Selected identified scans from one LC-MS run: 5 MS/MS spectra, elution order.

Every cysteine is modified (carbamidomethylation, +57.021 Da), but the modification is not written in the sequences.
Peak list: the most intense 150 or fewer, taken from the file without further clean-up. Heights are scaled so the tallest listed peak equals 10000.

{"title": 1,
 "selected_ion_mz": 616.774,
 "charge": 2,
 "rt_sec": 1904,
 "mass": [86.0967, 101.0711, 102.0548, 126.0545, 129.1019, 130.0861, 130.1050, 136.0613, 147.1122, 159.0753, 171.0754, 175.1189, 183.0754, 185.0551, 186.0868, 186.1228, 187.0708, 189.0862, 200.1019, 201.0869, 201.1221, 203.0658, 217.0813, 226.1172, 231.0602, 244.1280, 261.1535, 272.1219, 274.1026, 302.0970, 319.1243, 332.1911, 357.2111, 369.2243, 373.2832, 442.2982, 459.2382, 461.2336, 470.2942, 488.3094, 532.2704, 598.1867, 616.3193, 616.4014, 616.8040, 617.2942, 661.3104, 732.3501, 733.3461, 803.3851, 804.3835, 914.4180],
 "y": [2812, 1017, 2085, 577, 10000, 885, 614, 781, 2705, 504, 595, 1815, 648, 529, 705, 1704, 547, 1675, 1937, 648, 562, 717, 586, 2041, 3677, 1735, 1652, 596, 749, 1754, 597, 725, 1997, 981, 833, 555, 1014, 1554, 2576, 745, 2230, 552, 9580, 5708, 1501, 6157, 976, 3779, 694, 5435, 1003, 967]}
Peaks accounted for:
* 147.1122 = y_1 +K
* 261.1535 = y_2 +N
* 332.1911 = y_3 +A
* 461.2336 = y_4 +E
* 532.2704 = y_5 +A
* 661.3104 = y_6 +E
* 732.3501 = y_7 +A
* 803.3851 = y_8 +A
* 231.0602 = b_2 +DD
* 302.0970 = b_3 +A
* 129.1019 = y_1-H2O
* 130.0861 = y_1-NH3
* 244.1280 = y_2-NH3
* 914.4180 = y_9-NH3
* 203.0658 = a_2
* 274.1026 = a_3
* 159.0753 = internal DA-CO
* 183.0754 = internal AE-H2O
* 186.0868 = internal AN
* 187.0708 = internal DA
* 200.1019 = internal AQ
* 201.0869 = internal AE
* 272.1219 = internal AAE
* 101.0711 = imm. Q
* 102.0548 = imm. E
* 130.1050 = y_1-H2O isotope
* 804.3835 = y_8 isotope
Top hit: DDAQAAEAEANK
P(correct): 99%
Intensity explained: 51%; Order not shown by the fragments: none

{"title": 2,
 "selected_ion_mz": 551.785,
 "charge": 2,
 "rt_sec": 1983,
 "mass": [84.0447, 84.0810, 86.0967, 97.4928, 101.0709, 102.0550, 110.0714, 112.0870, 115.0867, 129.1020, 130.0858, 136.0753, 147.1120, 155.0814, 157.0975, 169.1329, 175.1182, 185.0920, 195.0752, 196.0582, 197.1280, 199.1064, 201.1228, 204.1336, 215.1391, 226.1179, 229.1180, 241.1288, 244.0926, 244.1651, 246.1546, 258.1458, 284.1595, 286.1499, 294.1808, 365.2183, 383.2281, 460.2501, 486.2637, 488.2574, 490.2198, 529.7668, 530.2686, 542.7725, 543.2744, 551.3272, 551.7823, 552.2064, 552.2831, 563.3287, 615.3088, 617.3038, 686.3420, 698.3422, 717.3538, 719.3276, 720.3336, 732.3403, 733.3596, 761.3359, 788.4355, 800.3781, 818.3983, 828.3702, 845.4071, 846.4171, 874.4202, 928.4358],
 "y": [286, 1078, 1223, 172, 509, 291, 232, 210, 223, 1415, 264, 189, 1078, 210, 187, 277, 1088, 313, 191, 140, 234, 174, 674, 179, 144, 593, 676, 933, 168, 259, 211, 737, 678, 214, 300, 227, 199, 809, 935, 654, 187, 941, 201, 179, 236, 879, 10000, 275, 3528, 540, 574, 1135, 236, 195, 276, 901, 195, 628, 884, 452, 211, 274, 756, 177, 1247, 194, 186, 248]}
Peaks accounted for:
* 175.1182 = y_1 +R
* 488.2574 = y_4 +ANQ
* 617.3038 = y_5 +E
* 732.3403 = y_6 +D
* 845.4071 = y_7 +I
* 486.2637 = b_4
* 615.3088 = b_5 +E
* 686.3420 = b_6 +A
* 800.3781 = b_7 +N
* 928.4358 = b_8 +Q
* 286.1499 = y_2-NH3
* 828.3702 = y_7-NH3
* 241.1288 = b_2-NH3
* 542.7725 = precursor-H2O++
* 543.2744 = precursor-NH3++
* 551.7823 = precursor++
* 84.0447 = imm. E-H2O
* 86.0967 = imm. L/I
* 101.0709 = imm. Q
* 102.0550 = imm. E
* 112.0870 = imm. R-NH3
* 552.2831 = precursor++ isotope
* 846.4171 = y_7 isotope
Top hit: TRIDEANQR
P(correct): 99%
Intensity explained: 56%; Order not shown by the fragments: T1-R2
Likely interfering peptide: SPVVSGDTSPR, charge 2, m/z 551.28; its peaks: b_2 185.0920, b_3 284.1595, b_4 383.2281, y_4 460.2501, y_7 719.3276, y_8 818.3983

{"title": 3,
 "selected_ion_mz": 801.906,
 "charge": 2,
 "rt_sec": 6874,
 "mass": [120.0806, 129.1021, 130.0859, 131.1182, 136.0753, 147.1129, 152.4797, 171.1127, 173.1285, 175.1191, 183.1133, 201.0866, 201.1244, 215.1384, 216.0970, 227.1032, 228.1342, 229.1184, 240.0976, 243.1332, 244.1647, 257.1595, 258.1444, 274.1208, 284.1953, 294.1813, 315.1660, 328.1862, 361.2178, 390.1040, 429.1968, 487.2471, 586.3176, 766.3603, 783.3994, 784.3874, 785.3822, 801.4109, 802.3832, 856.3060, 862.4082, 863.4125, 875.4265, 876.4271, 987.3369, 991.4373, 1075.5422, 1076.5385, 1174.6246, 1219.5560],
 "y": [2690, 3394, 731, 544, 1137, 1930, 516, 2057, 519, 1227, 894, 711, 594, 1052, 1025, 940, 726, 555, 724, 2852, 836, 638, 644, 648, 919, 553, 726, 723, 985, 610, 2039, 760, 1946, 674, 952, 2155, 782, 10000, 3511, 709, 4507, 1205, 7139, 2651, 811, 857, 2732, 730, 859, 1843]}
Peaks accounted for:
* 147.1129 = y_1 +K
* 875.4265 = y_8
* 1075.5422 = y_10 +SL
* 243.1332 = b_2 +LE
* 429.1968 = b_4 +AD
* 129.1021 = y_1-H2O
* 130.0859 = y_1-NH3
* 215.1384 = a_2
* 876.4271 = y_8 isotope
* 1076.5385 = y_10 isotope
Top hit: LEADVSLPSMQGDLK
P(correct): 90%
Intensity explained: 32%; From protein: AHNAK nucleoprotein 2 (AHNAK2, A0A5F7ZVU6); Order not shown by the fragments: L1-E2, A3-D4, S6-L7, P8-L14
Likely interfering peptide: AVLVDLEPGTMDSVR, charge 2, m/z 801.41; its peaks: b_2 171.1127, y_1 175.1191, b_3 284.1953, y_3 361.2178, y_8 862.4082, y_11 1219.5560

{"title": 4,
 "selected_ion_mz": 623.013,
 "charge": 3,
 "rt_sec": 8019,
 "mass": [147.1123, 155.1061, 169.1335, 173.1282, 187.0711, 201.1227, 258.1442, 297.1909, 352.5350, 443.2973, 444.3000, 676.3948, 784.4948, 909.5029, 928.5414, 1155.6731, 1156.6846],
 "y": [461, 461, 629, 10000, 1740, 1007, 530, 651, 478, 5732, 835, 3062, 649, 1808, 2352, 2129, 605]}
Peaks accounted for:
* 147.1123 = y_1 +K
* 443.2973 = y_4 +PAK
* 784.4948 = y_7 +LLD
* 928.5414 = y_9 +GS
* 1155.6731 = y_12 +GGL
* 676.3948 = y_14++ +PV
* 201.1227 = b_2 +SL
* 258.1442 = b_3 +G
* 173.1282 = a_2
* 187.0711 = internal GE
* 297.1909 = internal PAK
* 444.3000 = y_4 isotope
* 1156.6846 = y_12 isotope
Top hit: SLGEEPVGGLGSLLDPAKK
P(correct): 90%
Intensity explained: 90%; Order not shown by the fragments: S1-L2, P6-V7, G8-L10, G11-S12, L13-D15, P16-K18

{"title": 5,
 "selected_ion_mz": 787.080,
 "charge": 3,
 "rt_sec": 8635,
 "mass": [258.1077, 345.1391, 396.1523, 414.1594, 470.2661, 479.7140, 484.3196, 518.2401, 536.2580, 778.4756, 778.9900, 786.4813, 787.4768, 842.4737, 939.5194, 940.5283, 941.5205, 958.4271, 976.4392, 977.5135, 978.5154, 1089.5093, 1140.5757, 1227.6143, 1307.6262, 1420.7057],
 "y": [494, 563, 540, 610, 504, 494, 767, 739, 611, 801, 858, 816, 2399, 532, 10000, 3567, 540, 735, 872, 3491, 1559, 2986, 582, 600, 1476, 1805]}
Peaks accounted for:
* 484.3196 = y_4
* 842.4737 = y_8
* 939.5194 = y_9 +P
* 470.2661 = y_9++
* 976.4392 = b_10
* 1089.5093 = b_11 +L
* 1307.6262 = b_13 +FA
* 1420.7057 = b_14 +L
* 977.5135 = y_19-H2O++
* 958.4271 = b_10-H2O
* 479.7140 = b_10-H2O++
* 536.2580 = b_11-H2O++
* 940.5283 = y_9 isotope
Top hit: RGSSGSVDETLFALPAASEPVIR
P(correct): 90%
Intensity explained: 71%; From protein: Reticulon (RTN4, F6UZQ6); Order not shown by the fragments: R1-T10, F12-A13, A16-E19, P20-R23

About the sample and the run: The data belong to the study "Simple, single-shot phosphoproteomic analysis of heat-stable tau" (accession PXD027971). The study covers Macaca mulatta and Rattus norvegicus. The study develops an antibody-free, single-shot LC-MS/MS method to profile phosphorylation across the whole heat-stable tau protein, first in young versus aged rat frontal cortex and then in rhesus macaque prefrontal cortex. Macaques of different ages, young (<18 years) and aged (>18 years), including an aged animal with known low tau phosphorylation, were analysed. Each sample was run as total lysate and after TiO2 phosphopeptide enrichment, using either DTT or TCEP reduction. The sample: material: dorsolateral prefrontal cortex; time: 19.5 years of age; age group: aged, low tau phosphorylation; extract: heat-stable fraction, total lysate (unenriched). enzyme=trypsin. The spectra were recorded on Q Exactive.